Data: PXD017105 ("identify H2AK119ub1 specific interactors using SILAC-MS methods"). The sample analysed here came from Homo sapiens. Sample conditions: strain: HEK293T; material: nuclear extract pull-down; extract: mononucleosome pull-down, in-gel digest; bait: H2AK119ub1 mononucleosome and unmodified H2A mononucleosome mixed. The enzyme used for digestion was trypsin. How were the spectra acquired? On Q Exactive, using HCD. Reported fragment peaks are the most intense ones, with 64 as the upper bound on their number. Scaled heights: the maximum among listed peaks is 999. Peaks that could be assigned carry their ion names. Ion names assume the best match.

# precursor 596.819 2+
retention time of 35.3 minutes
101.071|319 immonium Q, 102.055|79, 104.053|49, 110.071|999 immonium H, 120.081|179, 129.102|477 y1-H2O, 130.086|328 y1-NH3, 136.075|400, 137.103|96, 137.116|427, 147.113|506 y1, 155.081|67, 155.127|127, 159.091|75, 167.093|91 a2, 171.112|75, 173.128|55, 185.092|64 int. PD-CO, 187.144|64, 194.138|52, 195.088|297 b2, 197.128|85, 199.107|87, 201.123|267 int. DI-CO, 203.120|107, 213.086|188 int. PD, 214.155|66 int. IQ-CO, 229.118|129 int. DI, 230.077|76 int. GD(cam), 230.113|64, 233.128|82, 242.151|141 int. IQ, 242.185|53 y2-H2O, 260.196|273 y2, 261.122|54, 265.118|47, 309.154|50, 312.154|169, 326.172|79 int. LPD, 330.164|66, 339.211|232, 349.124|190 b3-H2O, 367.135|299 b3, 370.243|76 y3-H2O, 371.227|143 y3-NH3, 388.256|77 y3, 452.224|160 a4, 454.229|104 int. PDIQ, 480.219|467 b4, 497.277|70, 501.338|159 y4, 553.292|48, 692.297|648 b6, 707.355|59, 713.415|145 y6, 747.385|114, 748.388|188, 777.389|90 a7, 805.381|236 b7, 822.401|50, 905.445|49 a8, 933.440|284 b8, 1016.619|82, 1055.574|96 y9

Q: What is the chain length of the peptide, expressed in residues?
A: 10 residues long.

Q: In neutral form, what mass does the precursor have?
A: 1191.623 Da, calculated as (m/z − 1.00728) × 2.

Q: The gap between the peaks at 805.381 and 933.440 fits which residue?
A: That is a gap of 128.059, so it matches glutamine (Q) (residue mass 128.059).

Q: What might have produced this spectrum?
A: HGD(cam)LPDIQIK - fairly high

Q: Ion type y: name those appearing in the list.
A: y1, y2, y3, y4, y6 and y9.

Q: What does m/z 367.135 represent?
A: m/z: 367.135 | Ion: b3 | Description: the first 3 residues (HGD), charge 1+

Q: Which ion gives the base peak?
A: That's immonium H at m/z 110.071, in other words the immonium ion of histidine.